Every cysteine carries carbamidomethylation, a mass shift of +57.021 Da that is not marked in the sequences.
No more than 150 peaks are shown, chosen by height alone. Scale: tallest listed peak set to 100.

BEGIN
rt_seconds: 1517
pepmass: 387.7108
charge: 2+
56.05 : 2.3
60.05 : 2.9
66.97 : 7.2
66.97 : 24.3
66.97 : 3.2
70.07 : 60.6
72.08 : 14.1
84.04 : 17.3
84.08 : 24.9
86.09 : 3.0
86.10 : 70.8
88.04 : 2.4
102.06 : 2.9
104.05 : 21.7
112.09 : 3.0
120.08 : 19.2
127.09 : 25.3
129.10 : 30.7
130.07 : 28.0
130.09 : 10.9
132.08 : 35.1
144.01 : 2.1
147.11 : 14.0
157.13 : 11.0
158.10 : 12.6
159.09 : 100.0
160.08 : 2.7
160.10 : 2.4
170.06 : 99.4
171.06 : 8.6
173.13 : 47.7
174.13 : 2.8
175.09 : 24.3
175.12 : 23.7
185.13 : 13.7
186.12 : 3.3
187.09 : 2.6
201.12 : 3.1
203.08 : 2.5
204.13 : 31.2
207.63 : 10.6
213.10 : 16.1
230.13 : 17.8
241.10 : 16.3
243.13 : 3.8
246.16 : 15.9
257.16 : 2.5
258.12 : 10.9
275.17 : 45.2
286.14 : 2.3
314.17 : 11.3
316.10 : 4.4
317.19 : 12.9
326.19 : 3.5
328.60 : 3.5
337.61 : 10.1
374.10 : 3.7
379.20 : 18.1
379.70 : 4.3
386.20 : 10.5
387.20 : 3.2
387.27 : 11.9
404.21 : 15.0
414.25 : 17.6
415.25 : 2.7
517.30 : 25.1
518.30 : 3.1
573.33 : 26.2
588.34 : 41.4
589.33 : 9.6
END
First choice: WALEAGK
ID confidence: high
Modified residues: none | Molecular formula: C36H55N9O10 | Error: -0.2 ppm | Share of listed intensity explained: 44% | Bond coverage: 6 of 6 | Protein match: Alkaline phosphatase (CCNA_01636, A0A0H3C7W8) | Location: 516-522 | Species: Caulobacter vibrioides | Neutral mass: 773.407 Da
Fragment ions:
mz,ion
147.11,y_1
204.13,y_2
275.17,y_3
404.21,y_4
517.30,y_5
588.34,y_6
258.12,b_2
129.10,y_1-H2O
130.09,y_1-NH3
186.12,y_2-H2O
257.16,y_3-H2O
386.20,y_4-H2O
230.13,a_2
379.20,precursor-NH3^2
314.17,internal ALE
84.04,imm(E-H2O)
84.08,imm(K-NH3)
86.10,imm(L/I)
102.06,imm(E)
159.09,imm(W)
160.10,imm(W) 13C
379.70,precursor-NH3^2 13C
518.30,y_5 13C
589.33,y_6 13C

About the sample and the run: The biological source of the sample is Caulobacter vibrioides. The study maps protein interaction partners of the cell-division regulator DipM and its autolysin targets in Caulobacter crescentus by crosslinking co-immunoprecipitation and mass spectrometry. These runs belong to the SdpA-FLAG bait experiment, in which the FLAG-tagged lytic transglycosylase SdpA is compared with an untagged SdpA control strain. Recorded for this sample: strain: NA1000 derivative; material: cells; extract: anti-FLAG co-immunoprecipitation after formaldehyde crosslinking. Enzymatic digestion was performed using trypsin. Acquisition: HCD on Q Exactive Plus.